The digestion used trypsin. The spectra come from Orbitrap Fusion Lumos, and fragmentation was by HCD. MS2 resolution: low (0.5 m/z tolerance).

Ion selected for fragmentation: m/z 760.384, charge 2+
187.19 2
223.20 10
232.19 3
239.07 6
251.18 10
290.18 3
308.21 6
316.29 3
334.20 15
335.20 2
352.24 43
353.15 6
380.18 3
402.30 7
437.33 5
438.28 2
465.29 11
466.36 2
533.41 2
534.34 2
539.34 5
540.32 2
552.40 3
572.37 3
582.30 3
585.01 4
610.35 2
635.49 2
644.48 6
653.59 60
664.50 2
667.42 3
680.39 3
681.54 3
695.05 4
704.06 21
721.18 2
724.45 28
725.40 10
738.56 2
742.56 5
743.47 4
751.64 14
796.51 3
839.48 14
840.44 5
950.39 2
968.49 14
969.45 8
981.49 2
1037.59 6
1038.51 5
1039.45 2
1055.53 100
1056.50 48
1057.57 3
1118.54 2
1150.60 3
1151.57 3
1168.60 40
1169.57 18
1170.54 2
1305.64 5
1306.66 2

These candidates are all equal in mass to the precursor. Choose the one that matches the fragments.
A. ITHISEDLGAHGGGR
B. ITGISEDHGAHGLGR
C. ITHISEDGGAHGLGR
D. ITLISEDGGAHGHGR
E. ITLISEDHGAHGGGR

Choice C, ITHISEDGGAHGLGR. b and y ion matches: 17 for A, 12 for B, 23 for C, 7 for D and 7 for E.

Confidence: 0.99
Fragment annotation: 187.19 (a2) | 232.19 (y2) | 334.20 (b3-H2O) | 352.24 (b3) | 353.15 (b3 isotope) | 402.30 (y4) | 437.33 (a4) | 465.29 (b4) | 466.36 (b4 isotope) | 539.34 (y5) | 540.32 (y5 isotope) | 552.40 (b5) | 585.01 (y12(2+)) | 610.35 (y6) | 653.59 (y13(2+)) | 667.42 (y7) | 681.54 (b6) | 704.06 (y14(2+)) | 724.45 (y8) | 725.40 (y8 isotope) | 751.64 (precursor-H2O(2+)) | 796.51 (b7) | 839.48 (y9) | 840.44 (y9 isotope) | 968.49 (y10) | 969.45 (y10 isotope) | 981.49 (b10) | 1037.59 (y11-H2O) | 1055.53 (y11) | 1056.50 (y11 isotope) | 1118.54 (b11) | 1150.60 (y12-H2O) | 1151.57 (y12-NH3) | 1168.60 (y12) | 1169.57 (y12 isotope) | 1305.64 (y13) | 1306.66 (y13 isotope)